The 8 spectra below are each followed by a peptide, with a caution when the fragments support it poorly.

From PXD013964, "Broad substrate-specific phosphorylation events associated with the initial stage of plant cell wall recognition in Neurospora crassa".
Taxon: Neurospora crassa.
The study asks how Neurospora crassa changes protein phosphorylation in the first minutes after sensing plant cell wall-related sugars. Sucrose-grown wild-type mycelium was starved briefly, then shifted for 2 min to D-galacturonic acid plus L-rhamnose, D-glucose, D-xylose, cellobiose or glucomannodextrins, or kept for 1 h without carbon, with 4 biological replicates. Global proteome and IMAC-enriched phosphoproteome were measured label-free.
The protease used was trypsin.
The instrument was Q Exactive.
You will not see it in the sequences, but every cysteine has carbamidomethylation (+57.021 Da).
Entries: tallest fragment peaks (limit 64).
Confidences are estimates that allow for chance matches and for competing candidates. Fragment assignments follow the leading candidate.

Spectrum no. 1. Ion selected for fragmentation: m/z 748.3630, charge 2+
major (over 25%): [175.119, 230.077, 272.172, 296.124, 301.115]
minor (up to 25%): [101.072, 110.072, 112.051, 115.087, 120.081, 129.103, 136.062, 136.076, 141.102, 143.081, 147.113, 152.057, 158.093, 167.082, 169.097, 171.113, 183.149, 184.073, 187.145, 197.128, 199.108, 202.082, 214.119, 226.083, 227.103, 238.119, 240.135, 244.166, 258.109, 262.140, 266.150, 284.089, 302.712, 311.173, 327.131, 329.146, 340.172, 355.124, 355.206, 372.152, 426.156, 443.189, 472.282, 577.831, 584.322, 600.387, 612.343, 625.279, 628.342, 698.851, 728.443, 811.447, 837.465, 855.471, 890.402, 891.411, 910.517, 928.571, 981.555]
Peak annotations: 147.113 y1 +K; 244.166 y2 +P; 600.387 y5 +SIR; 728.443 y6 +Q; 577.831 y10²⁺; 129.103 y1-H2O; 612.343 y11-H3PO4²⁺; 101.072 Imm-Q
Peptide candidates: {"SSS(+79.97)PESLQSIRPK": "75%", "S(+79.97)SSPESLQSIRPK": "10%"}
The doubt is over which residue is modified.

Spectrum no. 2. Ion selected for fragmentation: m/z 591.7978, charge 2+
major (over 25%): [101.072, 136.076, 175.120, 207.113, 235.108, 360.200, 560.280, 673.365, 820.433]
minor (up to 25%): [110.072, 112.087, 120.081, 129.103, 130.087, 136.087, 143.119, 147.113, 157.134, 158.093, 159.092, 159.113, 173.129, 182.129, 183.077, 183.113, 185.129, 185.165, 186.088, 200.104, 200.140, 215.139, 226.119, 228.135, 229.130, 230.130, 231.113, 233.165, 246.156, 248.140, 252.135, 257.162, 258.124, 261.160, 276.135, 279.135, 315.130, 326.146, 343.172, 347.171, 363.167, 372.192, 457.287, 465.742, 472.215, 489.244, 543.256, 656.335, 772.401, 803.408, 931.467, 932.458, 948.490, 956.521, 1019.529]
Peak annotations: 175.120 y1 +R; 246.156 y2 +A; 360.200 y3 +N; 489.244 y4 +E; 560.280 y5 +A; 673.365 y6 +L; 820.433 y7 +F; 948.490 y8 +Q; 1019.529 y9 +A; 235.108 b2 +YA; 363.167 b3 +Q; 158.093 y1-NH3; 229.130 y2-NH3; 343.172 y3-NH3; 472.215 y4-NH3; 543.256 y5-NH3; 656.335 y6-NH3; 803.408 y7-NH3; 931.467 y8-NH3; 465.742 y8-H2O²⁺; 207.113 a2; 157.134 internal LA-CO; 185.129 internal LA; 186.088 internal NA; 200.104 internal AQ; 233.165 internal FL-CO; 248.140 internal QF-CO; 261.160 internal FL; 276.135 internal QF; 315.130 internal AEN; 347.171 internal AQF; 101.072 Imm-Q; 112.087 Imm-R-NH3; 120.081 Imm-F; 136.076 Imm-Y
Peptide candidates: {"YAQFLAENAR": "99%"}

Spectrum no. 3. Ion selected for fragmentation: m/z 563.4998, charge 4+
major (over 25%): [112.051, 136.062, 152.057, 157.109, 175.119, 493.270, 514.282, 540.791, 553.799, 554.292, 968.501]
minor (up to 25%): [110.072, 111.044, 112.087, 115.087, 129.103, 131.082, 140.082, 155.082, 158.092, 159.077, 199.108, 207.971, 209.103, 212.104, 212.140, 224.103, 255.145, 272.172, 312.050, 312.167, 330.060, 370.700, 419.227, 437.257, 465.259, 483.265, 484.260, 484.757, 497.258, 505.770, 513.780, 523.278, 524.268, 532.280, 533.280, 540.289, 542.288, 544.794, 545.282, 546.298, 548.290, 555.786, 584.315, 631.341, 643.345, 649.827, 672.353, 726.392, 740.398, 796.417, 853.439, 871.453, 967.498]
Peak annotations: 175.119 y1 +R; 546.298 y4 +PHH; 643.345 y5 +P; 740.398 y6 +P; 370.700 y6²⁺; 419.227 y7²⁺ +P; 159.077 b2 +AS; 157.109 y1-H2O; 158.092 y1-NH3; 212.104 b3-H2O; 131.082 a2; 110.072 Imm-H; 112.087 Imm-R-NH3
Peptide candidates: {"ASAT(+79.97)PESGNTESTTPPPPHHR": "45%", "ASATPES(+79.97)GNTESTTPPPPHHR": "15%", "ASATPESGNTES(+79.97)TTPPPPHHR": "10%", "ASATPESGNT(+79.97)ESTTPPPPHHR": "5%"}
The doubt is over which residue is modified.

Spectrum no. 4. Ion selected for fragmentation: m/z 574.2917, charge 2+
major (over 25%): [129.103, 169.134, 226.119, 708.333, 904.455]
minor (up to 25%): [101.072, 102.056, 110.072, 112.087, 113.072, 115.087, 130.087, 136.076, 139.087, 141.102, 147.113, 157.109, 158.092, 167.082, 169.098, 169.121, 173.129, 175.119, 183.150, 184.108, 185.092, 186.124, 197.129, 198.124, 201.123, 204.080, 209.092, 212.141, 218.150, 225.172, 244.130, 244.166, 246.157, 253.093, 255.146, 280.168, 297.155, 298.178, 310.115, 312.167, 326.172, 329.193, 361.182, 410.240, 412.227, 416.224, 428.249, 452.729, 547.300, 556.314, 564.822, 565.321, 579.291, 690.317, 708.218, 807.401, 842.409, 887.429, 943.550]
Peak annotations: 175.119 y1 +R; 329.193 y3 +GP; 416.224 y4 +S; 579.291 y5 +Y; 708.333 y6 +E; 807.401 y7 +V; 904.455 y8 +P; 452.729 y8²⁺; 244.130 b2 +DK; 157.109 y1-H2O; 158.092 y1-NH3; 255.146 y2-NH3; 312.167 y3-NH3; 690.317 y6-H2O; 887.429 y8-NH3; 226.119 b2-H2O; 169.134 internal PV-CO; 197.129 internal PV; 326.172 internal PVE; 102.056 Imm-E; 112.087 Imm-R-NH3; 136.076 Imm-Y
Peptide candidates: {"DKPVEYSGPR": "99%"}

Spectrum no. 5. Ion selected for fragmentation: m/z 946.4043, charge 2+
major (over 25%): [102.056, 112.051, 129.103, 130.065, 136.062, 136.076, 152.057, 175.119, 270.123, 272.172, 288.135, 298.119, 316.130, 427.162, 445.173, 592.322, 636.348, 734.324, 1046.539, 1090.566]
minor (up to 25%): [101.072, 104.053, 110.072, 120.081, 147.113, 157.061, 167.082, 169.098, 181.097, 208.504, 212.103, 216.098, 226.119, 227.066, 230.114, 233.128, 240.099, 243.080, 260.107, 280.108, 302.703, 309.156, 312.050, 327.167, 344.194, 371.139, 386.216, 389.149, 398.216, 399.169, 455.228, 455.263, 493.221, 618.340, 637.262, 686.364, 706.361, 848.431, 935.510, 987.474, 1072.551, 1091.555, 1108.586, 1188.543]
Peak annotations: 175.119 y1 +R; 272.172 y2 +P; 734.324 y6; 1188.543 y10; 316.130 b2 +EW; 445.173 b3 +E; 636.348 y6-H3PO4; 1090.566 y10-H3PO4; 298.119 b2-H2O; 427.162 b3-H2O; 102.056 a1; 288.135 a2; 212.103 internal TQ-H2O; 226.119 internal QP; 230.114 internal TQ; 260.107 internal MQ; 309.156 internal QPT-H2O; 327.167 internal QPT; 371.139 internal EMQ-H2O; 389.149 internal EMQ; 455.228 internal QPTQ; 101.072 Imm-Q; 104.053 Imm-M
Peptide candidates: {"EWEMQPTQQPPTS(+79.97)PR": "95%", "EWEMQPTQQPPT(+79.97)SPR": "5%"}
The doubt is over which residue is modified.

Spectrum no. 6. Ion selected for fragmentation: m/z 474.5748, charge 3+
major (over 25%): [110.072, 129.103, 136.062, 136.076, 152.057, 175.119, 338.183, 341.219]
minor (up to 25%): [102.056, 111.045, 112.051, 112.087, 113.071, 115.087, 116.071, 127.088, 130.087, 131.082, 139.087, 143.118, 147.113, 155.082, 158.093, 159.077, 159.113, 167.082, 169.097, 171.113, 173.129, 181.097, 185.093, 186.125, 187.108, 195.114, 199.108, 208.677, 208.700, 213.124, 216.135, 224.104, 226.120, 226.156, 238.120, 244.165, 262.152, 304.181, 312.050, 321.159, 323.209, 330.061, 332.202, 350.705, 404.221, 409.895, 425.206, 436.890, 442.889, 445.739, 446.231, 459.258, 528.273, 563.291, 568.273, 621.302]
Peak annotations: 147.113 y1 +K; 244.165 y2 +P; 341.219 y3 +P; 171.113 y3²⁺; 159.077 b2 +AS; 129.103 y1-H2O; 130.087 y1-NH3; 226.156 y2-H2O; 323.209 y3-H2O; 131.082 a2
Peptide candidates: {"AST(+79.97)TGPTASKVPPK": "25%", "ASTT(+79.97)GPTASKVPPK": "20%", "ASTTGPTAS(+79.97)KVPPK": "20%", "ASTTGPT(+79.97)ASKVPPK": "10%"}
The doubt is over which residue is modified.

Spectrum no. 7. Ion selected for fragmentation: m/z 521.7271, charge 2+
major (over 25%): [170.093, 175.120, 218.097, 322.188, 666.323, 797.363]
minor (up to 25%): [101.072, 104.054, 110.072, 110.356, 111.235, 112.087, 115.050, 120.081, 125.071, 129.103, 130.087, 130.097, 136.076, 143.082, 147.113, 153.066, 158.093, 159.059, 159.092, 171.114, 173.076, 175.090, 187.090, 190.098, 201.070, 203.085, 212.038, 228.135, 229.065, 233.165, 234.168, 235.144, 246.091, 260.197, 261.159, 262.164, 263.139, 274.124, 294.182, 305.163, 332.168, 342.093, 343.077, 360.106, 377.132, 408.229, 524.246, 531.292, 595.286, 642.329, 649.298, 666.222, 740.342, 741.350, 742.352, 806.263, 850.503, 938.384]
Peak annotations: 175.120 y1 +R; 322.188 y2 +F; 524.246 y4 +SD; 595.286 y5 +A; 666.323 y6 +A; 797.363 y7 +M; 246.091 b2 +NM; 377.132 b3 +M; 158.093 y1-NH3; 305.163 y2-NH3; 649.298 y6-NH3; 229.065 b2-NH3; 360.106 b3-NH3; 218.097 a2; 143.082 internal AA; 175.090 internal MA-CO; 203.085 internal MA; 274.124 internal MAA; 104.054 Imm-M; 112.087 Imm-R-NH3; 120.081 Imm-F
Peptide candidates: {"NMMAASDFR": "99%"}

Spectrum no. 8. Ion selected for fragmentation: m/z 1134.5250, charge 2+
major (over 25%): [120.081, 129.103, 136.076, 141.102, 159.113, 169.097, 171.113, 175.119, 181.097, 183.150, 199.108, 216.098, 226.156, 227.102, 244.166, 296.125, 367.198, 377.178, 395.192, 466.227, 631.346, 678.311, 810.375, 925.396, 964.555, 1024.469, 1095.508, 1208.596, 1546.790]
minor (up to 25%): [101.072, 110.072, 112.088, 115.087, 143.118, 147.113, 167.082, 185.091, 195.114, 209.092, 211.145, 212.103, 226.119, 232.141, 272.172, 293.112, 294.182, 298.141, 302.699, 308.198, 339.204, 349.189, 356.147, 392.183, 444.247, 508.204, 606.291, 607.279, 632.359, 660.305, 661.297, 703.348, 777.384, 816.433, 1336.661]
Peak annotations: 175.119 y1 +R; 232.141 y2 +G; 810.375 y7; 925.396 y8 +D; 1024.469 y9 +V; 1095.508 y10 +A; 1208.596 y11 +I; 1336.661 y12 +Q; 1546.790 y14 +PL; 227.102 b2 +EP; 209.092 b2-H2O; 296.125 b3-H2O; 395.192 b4-H2O; 466.227 b5-H2O; 199.108 a2; 339.204 internal PLQ; 101.072 Imm-Q; 112.088 Imm-R-NH3; 136.076 Imm-Y
Peptide candidates: {"EPSVAGT(+79.97)PLQIAVDSAQEYGR": "65%", "EPS(+79.97)VAGTPLQIAVDSAQEYGR": "25%"}
The doubt is over which residue is modified.